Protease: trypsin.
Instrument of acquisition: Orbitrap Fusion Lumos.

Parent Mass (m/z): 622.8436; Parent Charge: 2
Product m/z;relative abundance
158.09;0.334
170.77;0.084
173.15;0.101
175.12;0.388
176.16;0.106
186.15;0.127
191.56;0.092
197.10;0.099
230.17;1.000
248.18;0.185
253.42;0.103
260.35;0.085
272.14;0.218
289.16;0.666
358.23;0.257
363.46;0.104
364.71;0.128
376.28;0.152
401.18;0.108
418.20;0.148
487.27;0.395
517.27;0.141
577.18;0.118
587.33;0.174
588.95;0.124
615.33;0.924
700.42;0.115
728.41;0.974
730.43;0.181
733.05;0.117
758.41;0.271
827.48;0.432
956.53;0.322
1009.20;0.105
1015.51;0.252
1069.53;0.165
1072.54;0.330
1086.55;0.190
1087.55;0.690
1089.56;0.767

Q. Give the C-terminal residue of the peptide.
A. Arginine [R].

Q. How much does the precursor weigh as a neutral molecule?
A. It is 1243.673 Da, since (m/z − 1.00728) × 2 gives that value.

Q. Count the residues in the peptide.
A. It contains 10 residues.

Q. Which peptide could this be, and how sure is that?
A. (+229.16)-GAEQLVEGGR (firm, 99%)

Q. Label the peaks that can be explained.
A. 230.17 (intact tag) | 728.41 (b5) | 615.33 (b4) | 289.16 (y3) | 827.48 (b6) | 487.27 (b3) | 175.12 (y1) | 158.09 (y1-NH3) | 956.53 (b7) | 758.41 (y7) | 358.23 (b2) | 272.14 (y3-NH3) | 587.33 (a4) | 418.20 (y4) | 517.27 (y5) | 700.42 (a5) | 401.18 (y4-NH3)

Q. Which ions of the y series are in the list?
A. y1, y3, y4, y5 and y7.

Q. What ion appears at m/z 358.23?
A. What appears at m/z 358.23 is b2, namely the first 2 residues (GA), charge 1+.

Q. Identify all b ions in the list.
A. b2, b3, b4, b5, b6 and b7.

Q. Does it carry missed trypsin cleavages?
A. No.